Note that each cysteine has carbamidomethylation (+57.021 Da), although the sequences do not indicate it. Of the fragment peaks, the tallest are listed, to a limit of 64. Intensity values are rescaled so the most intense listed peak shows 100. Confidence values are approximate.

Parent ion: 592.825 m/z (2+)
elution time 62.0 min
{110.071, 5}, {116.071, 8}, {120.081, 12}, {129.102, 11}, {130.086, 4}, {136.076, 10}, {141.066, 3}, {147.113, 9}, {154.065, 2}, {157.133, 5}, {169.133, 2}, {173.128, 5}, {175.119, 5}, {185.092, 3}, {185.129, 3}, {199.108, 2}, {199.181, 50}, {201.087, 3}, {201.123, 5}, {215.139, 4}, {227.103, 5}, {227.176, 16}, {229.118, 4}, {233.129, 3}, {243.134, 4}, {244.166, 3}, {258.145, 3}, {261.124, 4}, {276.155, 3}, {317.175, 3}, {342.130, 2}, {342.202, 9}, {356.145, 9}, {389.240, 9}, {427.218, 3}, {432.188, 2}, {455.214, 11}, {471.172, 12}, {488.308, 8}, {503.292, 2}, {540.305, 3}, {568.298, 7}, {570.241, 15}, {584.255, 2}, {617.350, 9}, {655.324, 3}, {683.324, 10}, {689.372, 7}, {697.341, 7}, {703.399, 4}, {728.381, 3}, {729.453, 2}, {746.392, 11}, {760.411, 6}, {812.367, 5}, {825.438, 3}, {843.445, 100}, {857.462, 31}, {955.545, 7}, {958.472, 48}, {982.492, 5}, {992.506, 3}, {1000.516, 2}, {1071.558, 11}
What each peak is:
- 147.113: y1
- 276.155: y2
- 389.240: y3
- 488.308: y4
- 617.350: y5
- 746.392: y6
- 843.445: y7
- 958.472: y8
- 1071.558: y9
- 227.176: b2
- 342.202: b3
- 568.298: b5
- 697.341: b6
- 129.102: y1-H2O
- 130.086: y1-NH3
- 258.145: y2-H2O
- 728.381: y6-H2O
- 825.438: y7-H2O
- 199.181: a2
- 540.305: a5
- 199.108: int. PE-CO
- 201.123: int. LD-CO
- 215.139: int. LE-CO
- 227.103: int. PE
- 229.118: int. LD
- 243.134: int. LE
- 342.130: int. DPE
- 356.145: int. PEE
- 455.214: int. LDPE
- 471.172: int. DPEE
Matches:
1. LLDPEEVLEK [0.99]
PTMs: none; Molecular formula: C53H89N11O19; Calculated monoisotopic mass: 1183.6336 Da; Share of listed intensity explained: 67%; Bond coverage: 9 of 9; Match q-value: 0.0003

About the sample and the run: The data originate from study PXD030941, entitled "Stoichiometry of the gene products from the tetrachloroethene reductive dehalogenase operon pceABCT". The enzyme used for digestion was trypsin. Acquisition instrument: Orbitrap Exploris 480.